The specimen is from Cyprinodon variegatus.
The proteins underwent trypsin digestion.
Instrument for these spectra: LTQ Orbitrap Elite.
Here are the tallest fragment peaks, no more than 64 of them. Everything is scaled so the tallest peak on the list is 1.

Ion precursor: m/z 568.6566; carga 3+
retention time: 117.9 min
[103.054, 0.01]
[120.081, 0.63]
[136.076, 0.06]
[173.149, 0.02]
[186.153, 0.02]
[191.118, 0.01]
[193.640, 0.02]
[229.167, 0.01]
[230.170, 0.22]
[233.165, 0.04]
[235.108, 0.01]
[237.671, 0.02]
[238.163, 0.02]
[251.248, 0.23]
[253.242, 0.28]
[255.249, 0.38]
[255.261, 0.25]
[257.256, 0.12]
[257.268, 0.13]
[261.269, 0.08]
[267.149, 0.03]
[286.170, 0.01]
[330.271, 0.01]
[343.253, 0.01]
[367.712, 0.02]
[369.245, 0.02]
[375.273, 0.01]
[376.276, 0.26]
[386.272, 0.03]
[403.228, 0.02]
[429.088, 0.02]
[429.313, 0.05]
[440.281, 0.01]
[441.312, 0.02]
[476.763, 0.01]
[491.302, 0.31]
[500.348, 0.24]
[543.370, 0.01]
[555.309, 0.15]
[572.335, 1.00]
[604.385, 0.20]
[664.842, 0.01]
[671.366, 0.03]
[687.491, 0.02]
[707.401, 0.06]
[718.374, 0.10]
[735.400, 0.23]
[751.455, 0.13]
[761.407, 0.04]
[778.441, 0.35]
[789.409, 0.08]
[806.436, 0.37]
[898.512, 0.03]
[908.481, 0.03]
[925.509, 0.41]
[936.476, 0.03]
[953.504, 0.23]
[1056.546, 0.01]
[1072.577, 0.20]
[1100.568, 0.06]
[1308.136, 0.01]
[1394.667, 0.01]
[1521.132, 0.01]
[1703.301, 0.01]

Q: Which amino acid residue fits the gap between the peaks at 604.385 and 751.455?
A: Spacing 147.070 -> phenylalanine (F), residue mass 147.068.

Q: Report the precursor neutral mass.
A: 1702.948 Da, i.e. (m/z − 1.00728) × 3.

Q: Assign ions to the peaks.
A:
- 376.276: y1
- 491.302: y2
- 604.385: y3
- 751.455: y4
- 386.272: b1
- 193.640: b1++
- 572.335: b3
- 735.400: b4
- 806.436: b5
- 953.504: b6
- 1100.568: b7
- 664.842: b9++
- 440.281: b2-NH3
- 555.309: b3-NH3
- 718.374: b4-NH3
- 789.409: b5-NH3
- 936.476: b6-NH3
- 429.313: a2
- 707.401: a4
- 778.441: a5
- 925.509: a6
- 1072.577: a7
- 235.108: int. YA
- 120.081: imm F
- 136.076: imm Y
- 230.170: tag ion

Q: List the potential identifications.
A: [TMT6plex]-RADYAFFIDK[TMT6plex] (99%)